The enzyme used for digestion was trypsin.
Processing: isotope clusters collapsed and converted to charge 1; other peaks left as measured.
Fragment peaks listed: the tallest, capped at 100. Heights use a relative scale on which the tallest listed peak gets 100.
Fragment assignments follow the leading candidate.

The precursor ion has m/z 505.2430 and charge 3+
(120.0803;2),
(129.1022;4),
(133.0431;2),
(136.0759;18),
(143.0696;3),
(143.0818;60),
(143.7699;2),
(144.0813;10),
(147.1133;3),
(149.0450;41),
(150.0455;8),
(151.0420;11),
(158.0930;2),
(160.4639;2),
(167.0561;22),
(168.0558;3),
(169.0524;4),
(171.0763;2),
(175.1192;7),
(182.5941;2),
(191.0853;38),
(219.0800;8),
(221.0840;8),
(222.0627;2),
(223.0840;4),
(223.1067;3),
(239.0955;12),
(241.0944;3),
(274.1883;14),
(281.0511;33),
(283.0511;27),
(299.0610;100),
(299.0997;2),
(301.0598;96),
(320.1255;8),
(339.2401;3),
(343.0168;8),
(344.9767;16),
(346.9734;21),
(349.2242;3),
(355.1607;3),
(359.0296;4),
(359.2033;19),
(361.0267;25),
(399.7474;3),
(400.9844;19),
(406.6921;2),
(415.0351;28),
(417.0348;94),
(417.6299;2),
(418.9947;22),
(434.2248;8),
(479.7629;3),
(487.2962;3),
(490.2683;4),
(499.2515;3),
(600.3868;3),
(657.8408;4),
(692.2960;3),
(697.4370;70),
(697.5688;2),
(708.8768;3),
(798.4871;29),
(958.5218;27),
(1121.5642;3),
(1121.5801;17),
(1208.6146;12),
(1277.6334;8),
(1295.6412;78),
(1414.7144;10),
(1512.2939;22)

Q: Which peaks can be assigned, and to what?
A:
175.1192 → y1 +R
359.2033 → y3 +PS
487.2962 → y4 +K
600.3868 → y5 +L
697.4370 → y6 +P
349.2242 → y6++
798.4871 → y7 +T
399.7474 → y7++
958.5218 → y8 +C[Carbamidomethyl]
479.7629 → y8++
1121.5801 → y9 +Y
1208.6146 → y10 +S
1295.6412 → y11 +S
219.0800 → b2 +SM
158.0930 → y1-NH3
1277.6334 → y11-H2O
191.0853 → a2
339.2401 → internal PLK
133.0431 → immonium C(cam)
136.0759 → immonium Y

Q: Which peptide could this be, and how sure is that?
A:
1. SMSSYC[Carbamidomethyl]TPLKPSR	99%

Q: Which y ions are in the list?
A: y1, y3, y4, y5, y6, y7, y8, y9, y10 and y11.

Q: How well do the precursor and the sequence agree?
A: The theoretical m/z is 505.2428, which gives an error of +0.5 ppm.

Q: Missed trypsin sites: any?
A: The peptide contains none.